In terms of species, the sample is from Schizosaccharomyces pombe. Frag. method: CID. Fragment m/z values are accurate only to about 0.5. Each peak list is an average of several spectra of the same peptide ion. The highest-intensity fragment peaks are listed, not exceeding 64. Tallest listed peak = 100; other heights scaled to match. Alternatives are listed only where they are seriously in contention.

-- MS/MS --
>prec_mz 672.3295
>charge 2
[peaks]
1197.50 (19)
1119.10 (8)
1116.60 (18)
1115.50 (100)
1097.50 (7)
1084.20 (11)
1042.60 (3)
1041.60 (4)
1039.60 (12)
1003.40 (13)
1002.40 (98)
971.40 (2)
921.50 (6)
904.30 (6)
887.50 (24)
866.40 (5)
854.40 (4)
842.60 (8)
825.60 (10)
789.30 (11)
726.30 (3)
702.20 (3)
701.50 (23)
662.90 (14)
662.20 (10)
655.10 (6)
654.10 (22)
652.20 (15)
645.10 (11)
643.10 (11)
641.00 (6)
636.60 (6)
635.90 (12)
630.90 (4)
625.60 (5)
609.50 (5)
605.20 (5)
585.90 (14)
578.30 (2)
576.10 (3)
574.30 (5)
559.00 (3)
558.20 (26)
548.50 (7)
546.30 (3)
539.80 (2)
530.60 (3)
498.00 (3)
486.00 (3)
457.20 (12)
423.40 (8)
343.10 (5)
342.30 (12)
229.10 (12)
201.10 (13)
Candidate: DIIDWDYYLK
Match probability: 99%
PTMs: none | Elemental formula: C65H90N12O19 | Calculated monoisotopic mass: 1342.6445 Da | Matched intensity: 62% | Order not fixed by the main ion series: D1-I2, D6-Y7
Interpreted peaks:
| m/z | ion |
|---|---|
| 201.10 | a2 |
| 229.10 | b2 |
| 342.30 | b3 |
| 423.40 | y3 |
| 457.20 | b4 |
| 558.20 | y8++ |
| 643.10 | b5 |
| 701.50 | y5 |
| 887.50 | y6 |
| 921.50 | b7 |
| 1002.40 | y7 |
| 1003.40 | y7 M+1 |
| 1084.20 | b8 |
| 1097.50 | y8-H2O |
| 1115.50 | y8 |
| 1116.60 | y8 M+1 |
| 1197.50 | b9 |